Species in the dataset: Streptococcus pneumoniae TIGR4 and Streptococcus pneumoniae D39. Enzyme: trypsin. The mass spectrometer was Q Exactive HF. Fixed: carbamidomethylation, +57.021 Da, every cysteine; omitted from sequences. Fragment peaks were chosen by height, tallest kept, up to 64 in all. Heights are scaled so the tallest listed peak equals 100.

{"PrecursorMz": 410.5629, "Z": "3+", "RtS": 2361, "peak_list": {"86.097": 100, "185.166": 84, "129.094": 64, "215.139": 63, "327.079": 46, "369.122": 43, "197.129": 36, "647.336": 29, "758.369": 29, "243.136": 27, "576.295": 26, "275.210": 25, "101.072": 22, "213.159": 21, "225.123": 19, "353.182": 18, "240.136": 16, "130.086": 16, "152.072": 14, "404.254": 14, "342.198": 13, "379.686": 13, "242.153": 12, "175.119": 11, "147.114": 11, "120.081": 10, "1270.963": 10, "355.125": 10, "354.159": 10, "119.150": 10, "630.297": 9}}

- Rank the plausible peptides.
  1. VIEIQAGDEKK: 0.99

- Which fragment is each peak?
  immonium L/I (86.097), immonium Q (101.072), y1-NH3 (130.086), y1 (147.114), a2 (185.166), b2 (213.159), int IE-CO (215.139), int IE-H2O (225.123), int IE (243.136), y2 (275.210), b3 (342.198), y7-NH3++ (379.686), y3 (404.254), y5 (576.295), y6-NH3 (630.297), y6 (647.336), y7-NH3 (758.369)

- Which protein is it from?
  Oxidoreductase, pyridine nucleotide-disulfide, class I (SP_1588, A0A0H2UQW7, Streptococcus pneumoniae), residues 105 to 115.